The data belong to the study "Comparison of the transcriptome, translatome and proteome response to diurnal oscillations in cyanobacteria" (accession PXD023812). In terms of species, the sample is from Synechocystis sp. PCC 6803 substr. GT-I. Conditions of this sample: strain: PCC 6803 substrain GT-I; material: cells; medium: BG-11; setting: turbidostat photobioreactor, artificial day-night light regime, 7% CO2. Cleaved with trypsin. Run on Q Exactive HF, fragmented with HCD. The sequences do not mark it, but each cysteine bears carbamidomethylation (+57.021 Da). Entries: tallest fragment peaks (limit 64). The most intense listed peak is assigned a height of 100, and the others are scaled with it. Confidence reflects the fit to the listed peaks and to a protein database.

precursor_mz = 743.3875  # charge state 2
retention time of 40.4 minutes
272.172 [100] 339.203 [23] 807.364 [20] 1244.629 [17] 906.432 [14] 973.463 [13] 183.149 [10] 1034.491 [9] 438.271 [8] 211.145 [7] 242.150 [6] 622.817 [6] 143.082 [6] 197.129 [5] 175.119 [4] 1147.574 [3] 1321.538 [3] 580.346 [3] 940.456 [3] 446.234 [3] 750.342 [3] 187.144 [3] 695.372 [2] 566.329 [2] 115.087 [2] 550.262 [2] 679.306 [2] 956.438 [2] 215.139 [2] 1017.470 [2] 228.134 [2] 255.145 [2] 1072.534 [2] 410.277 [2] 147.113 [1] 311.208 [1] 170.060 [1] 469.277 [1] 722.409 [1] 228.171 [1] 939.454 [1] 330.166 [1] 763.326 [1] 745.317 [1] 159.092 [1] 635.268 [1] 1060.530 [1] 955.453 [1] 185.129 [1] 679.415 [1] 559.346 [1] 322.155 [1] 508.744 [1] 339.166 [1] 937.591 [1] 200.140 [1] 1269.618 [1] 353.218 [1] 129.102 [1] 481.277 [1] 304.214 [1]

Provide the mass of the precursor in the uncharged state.
Using (m/z − 1.00728) × 2, the mass is 1484.760 Da.

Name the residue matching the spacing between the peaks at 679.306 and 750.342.
The observed gap, 71.036, agrees with the residue mass of alanine (A), 71.037.

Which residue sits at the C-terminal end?
R, that is, arginine.

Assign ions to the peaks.
y2 272.172 | b4 339.203 | y7 807.364 | y11 1244.629 | y8 906.432 | internal PL-CO 183.149 | y9 1034.491 | internal VPLQ 438.271 | internal PL 211.145 | b3 242.150 | y11²⁺ 622.817 | b2 143.082 | internal VP 197.129 | y1 175.119 | y10 1147.574 | b6 580.346 | y6 750.342 | internal PLQVGA 566.329 | a2 115.087 | y4 550.262 | y5 679.306 | y9-NH3 1017.470 | internal QV 228.134 | y2-NH3 255.145 | a4 311.208 | b7 679.415 | y9-H2O²⁺ 508.744 | internal QV-CO 200.140

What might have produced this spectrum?
* AAVPLQVGAEYDPR (high, 99%)

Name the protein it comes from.
UvrABC system protein B (uvrB, Q55170), residues 158 to 171.

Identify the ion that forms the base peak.
The signal at m/z 272.172 corresponds to y2, namely the last 2 residues (PR), charge 1+.

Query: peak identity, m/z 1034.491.
Assignment for m/z 1034.491: y9, i.e. the last 9 residues (QVGAEYDPR), charge 1+.